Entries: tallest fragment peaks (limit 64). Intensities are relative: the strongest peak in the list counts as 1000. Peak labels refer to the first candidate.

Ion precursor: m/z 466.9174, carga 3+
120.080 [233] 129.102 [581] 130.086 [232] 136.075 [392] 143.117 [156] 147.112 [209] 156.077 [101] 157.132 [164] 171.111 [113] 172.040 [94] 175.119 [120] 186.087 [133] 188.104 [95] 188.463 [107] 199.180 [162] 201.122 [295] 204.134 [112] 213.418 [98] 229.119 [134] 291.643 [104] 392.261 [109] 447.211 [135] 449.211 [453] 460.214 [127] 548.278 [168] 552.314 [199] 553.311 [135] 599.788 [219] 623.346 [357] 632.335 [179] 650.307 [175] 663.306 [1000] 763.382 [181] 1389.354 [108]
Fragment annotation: 147.112 = y1 | 552.314 = y4 | 623.346 = y5 | 449.211 = b3 | 548.278 = b4 | 663.306 = b5 | 129.102 = y1-H2O | 130.086 = y1-NH3 | 186.087 = internal AN | 201.122 = internal EV-CO | 229.119 = internal EV | 136.075 = imm(Y)
Putative IDs:
1) RYEVDIANYKK (confidence 99%)
PTMs: none
Monoisotopic mass: 1397.7303 Da
Precursor error: +0.0 ppm
Bond coverage: 6 of 10
Protein's organism: Caenorhabditis elegans
Neutral mass: 1397.730 Da
Stretches of unproven order: R1-E3, N8-K10

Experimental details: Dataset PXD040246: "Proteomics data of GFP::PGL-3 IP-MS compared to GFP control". Taxonomy: Caenorhabditis elegans. Sample conditions: material: embryos; treatment: heat stress (26 °C); extract: GFP-Trap immunoprecipitation. The digesting enzyme was trypsin. Tandem mass spectra were obtained on Orbitrap Exploris 480 by means of HCD fragmentation.